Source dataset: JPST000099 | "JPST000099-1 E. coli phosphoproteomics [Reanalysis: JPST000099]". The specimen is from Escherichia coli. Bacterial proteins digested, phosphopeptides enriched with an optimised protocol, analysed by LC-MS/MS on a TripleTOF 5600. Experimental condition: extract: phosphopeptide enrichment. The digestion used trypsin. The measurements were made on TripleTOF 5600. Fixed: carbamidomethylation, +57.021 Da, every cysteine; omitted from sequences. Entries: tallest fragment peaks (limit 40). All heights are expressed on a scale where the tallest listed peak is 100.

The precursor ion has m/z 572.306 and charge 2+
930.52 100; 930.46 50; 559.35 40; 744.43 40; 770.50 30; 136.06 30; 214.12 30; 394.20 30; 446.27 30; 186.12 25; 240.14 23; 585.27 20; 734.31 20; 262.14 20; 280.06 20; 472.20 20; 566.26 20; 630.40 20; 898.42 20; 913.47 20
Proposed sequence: NVGENALAISR
Probability: 0.90
PTMs: none
Calculated monoisotopic mass: 1142.6044 Da
Bonds covered: 5 of 10
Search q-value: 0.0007
Organism: Escherichia coli
Annotated peaks:
mz,ion
186.12,a2
214.12,b2
446.27,y4
559.35,y5
585.27,b6
630.40,y6
744.43,y7
913.47,y9-NH3